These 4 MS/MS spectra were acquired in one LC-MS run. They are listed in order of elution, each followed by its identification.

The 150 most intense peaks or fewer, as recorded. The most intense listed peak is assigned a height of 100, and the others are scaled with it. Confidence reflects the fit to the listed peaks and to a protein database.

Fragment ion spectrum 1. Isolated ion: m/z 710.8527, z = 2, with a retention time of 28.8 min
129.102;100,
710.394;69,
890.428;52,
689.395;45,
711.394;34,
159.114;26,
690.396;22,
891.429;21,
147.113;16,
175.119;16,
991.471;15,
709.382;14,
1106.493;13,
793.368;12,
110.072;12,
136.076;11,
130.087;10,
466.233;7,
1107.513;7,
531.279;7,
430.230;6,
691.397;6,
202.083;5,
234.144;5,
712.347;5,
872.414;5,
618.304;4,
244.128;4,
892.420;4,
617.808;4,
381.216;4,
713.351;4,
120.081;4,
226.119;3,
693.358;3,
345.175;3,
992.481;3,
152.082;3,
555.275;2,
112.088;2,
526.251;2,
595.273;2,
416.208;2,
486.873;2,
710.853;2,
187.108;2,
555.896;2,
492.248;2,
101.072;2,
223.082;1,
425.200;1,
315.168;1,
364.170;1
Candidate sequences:
#1 SVKDTPPTETMSK, probability 99%
Annotated peaks:
m/z 147.113: y1
m/z 234.144: y2
m/z 466.233: y4
m/z 595.273: y5
m/z 793.368: y7
m/z 890.428: y8
m/z 991.471: y9
m/z 1106.493: y10
m/z 617.808: y11²⁺
m/z 187.108: b2
m/z 430.230: b4
m/z 531.279: b5
m/z 129.102: y1-H2O
m/z 130.087: y1-NH3
m/z 872.414: y8-H2O
m/z 159.114: a2
m/z 710.853: precursor²⁺
m/z 244.128: internal KD
m/z 345.175: internal KDT
m/z 425.200: internal PPTE
m/z 526.251: internal PPTET
m/z 618.304: y11²⁺ 13C
m/z 891.429: y8 13C
m/z 992.481: y9 13C

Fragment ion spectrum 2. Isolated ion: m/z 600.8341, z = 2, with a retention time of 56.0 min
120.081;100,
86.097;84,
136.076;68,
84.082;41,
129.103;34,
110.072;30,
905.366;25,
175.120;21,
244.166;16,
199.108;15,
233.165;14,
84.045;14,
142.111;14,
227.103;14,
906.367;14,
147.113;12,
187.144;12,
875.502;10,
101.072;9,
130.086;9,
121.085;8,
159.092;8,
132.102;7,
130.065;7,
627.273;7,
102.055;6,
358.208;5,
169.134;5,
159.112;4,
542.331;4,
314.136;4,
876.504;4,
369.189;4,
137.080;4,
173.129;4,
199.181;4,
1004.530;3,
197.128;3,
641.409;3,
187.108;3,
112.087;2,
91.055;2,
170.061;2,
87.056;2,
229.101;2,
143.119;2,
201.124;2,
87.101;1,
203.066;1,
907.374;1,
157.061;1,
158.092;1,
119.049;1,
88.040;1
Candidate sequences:
#1 VPESFVALNPK, probability 99%
Annotated peaks:
m/z 147.113: y1
m/z 244.166: y2
m/z 358.208: y3
m/z 542.331: y5
m/z 641.409: y6
m/z 875.502: y8
m/z 1004.530: y9
m/z 197.128: b2
m/z 129.103: y1-H2O
m/z 130.086: y1-NH3
m/z 169.134: a2
m/z 314.136: internal PES
m/z 84.045: imm. E-H2O
m/z 84.082: imm. K-NH3
m/z 86.097: imm. L/I
m/z 87.056: imm. N
m/z 102.055: imm. E
m/z 120.081: imm. F
m/z 87.101: imm. L/I 13C
m/z 121.085: imm. F 13C
m/z 876.504: y8 13C

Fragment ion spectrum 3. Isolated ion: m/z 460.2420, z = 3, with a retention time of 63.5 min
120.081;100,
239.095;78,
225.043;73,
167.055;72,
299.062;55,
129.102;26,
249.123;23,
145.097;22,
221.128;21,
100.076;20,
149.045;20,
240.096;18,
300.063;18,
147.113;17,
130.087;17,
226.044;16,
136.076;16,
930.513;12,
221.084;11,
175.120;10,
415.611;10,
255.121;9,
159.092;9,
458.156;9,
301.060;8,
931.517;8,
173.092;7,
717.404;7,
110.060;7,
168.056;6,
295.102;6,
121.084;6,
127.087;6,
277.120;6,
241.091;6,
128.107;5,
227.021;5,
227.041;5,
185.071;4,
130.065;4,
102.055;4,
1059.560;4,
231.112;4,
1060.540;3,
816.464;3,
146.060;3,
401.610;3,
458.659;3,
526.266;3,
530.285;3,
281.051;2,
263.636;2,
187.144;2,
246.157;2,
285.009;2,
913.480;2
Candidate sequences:
#1 ATFENVDRWLK, probability 99%
Annotated peaks:
m/z 147.113: y1
m/z 717.404: y5
m/z 816.464: y6
m/z 930.513: y7
m/z 1059.560: y8
m/z 530.285: y8²⁺
m/z 173.092: b2
m/z 129.102: y1-H2O
m/z 130.087: y1-NH3
m/z 913.480: y7-NH3
m/z 145.097: a2
m/z 102.055: imm. E
m/z 120.081: imm. F
m/z 159.092: imm. W
m/z 121.084: imm. F 13C
m/z 931.517: y7 13C

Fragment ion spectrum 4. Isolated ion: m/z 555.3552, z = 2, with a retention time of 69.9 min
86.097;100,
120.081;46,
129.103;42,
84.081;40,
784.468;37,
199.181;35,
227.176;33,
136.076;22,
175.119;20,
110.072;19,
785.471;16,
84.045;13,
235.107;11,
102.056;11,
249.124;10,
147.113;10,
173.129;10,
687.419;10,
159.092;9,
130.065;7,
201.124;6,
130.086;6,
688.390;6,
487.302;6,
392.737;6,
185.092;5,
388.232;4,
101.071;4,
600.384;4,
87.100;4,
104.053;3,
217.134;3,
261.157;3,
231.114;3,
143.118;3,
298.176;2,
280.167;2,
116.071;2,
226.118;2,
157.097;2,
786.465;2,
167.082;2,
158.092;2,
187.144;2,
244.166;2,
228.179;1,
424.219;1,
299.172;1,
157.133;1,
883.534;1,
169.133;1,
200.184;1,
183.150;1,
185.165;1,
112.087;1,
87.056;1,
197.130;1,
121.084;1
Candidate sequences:
#1 LLVPSLVAAAR, probability 99%
Annotated peaks:
m/z 175.119: y1
m/z 388.232: y4
m/z 487.302: y5
m/z 600.384: y6
m/z 687.419: y7
m/z 784.468: y8
m/z 392.737: y8²⁺
m/z 883.534: y9
m/z 227.176: b2
m/z 158.092: y1-NH3
m/z 199.181: a2
m/z 157.097: internal PS-CO
m/z 167.082: internal PS-H2O
m/z 169.133: internal VP-CO
m/z 173.129: internal SL-CO
m/z 185.092: internal PS
m/z 197.130: internal VP
m/z 201.124: internal SL
m/z 280.167: internal PSL-H2O
m/z 298.176: internal PSL
m/z 86.097: imm. L/I
m/z 112.087: imm. R-NH3
m/z 87.100: imm. L/I 13C
m/z 200.184: a2 13C
m/z 228.179: b2 13C
m/z 785.471: y8 13C

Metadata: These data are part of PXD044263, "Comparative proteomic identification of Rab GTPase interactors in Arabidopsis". The sample originates from Arabidopsis thaliana. Experimental condition: strain: Col-0; material: roots; treatment: naphthyl acetic acid; dose: 5 µM; time: 3 days after treatment (17 days growth); medium: 0.3x Murashige and Skoog, 1% sucrose, liquid; extract: anti-GFP co-immunoprecipitation of crosslinked microsomes. Proteins were cut into peptides with trypsin. Tandem mass spectra were obtained on Q Exactive.